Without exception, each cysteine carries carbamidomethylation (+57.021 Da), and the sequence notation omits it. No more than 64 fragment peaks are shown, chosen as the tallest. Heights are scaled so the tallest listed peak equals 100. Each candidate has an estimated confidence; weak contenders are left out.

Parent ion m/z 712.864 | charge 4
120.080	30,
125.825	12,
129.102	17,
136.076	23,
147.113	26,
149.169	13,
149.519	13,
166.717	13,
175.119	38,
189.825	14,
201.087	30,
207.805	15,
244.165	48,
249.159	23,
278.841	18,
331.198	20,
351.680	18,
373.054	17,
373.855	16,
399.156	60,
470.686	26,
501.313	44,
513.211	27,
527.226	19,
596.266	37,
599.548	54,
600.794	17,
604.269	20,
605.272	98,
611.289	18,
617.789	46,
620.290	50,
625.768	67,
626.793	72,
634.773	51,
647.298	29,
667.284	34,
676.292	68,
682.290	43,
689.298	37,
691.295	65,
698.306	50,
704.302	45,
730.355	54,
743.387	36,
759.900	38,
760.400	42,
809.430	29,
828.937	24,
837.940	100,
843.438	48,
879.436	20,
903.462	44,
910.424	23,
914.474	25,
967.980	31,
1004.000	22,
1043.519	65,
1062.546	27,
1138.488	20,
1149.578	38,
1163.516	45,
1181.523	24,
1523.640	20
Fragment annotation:
| m/z | ion |
|---|---|
| 147.113 | y1 +K |
| 244.165 | y2 +P |
| 331.198 | y3 +S |
| 759.900 | y15^2+ |
| 809.430 | y16^2+ +V |
| 837.940 | y17^2+ +G |
| 903.462 | y18^2+ +M |
| 967.980 | y19^2+ +E |
| 730.355 | b6 |
| 843.438 | b7 +L |
| 914.474 | b8 +A |
| 1043.519 | b9 +E |
| 828.937 | b15^2+ |
| 129.102 | y1-18 |
| 120.080 | immonium F |
| 760.400 | y15^2+ isotope |
Proposed sequence: MEREALLAEMGVAVREDGGTVGVFSPK (good, 90%)
PTMs: none
Molecular formula: C122H202N34O40S2
Theoretical neutral mass: 2847.4259 Da
Intensity explained: 28%
Precursor neutral mass: 2847.427 Da
Residues the ladder does not order: M1-L6, A13-R15, E16-F24

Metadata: Proteins were proteolysed with trypsin. MS used: Orbitrap Fusion.